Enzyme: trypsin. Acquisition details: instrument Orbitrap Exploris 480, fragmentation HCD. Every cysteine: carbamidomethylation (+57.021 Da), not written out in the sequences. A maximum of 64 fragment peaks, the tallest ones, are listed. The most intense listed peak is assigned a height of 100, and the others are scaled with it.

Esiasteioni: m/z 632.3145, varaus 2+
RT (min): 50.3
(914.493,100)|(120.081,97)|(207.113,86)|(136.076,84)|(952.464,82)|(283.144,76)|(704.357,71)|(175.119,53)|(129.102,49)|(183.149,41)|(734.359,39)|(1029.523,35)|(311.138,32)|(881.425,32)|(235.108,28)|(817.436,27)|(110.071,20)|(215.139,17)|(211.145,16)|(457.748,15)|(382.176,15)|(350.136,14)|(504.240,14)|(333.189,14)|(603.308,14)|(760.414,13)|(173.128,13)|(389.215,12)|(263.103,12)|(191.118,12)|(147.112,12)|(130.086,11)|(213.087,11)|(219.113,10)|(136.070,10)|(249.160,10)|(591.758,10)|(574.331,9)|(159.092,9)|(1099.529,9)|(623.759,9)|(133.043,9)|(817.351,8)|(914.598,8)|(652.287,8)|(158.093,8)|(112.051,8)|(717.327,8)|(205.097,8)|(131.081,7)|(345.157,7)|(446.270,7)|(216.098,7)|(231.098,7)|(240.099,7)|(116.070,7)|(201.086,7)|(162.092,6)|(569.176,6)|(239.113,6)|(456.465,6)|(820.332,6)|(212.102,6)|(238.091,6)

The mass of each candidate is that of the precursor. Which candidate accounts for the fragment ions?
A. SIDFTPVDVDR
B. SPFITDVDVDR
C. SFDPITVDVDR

It is C, SFDPITVDVDR. b and y ions that find a matching peak: 4 for A, 4 for B and 11 for C.

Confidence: firm
Matched peaks: 120.081: Imm-F, 158.093: y1-NH3, 175.119: y1, 183.149: int. PI-CO, 207.113: a2, 211.145: int. PI, 213.087: int. DP, 215.139: int. IT, 235.108: b2, 263.103: int. FD, 350.136: b3, 389.215: y3, 457.748: y8 2+, 504.240: y4, 603.308: y5, 704.357: y6, 817.436: y7, 914.493: y8, 1029.523: y9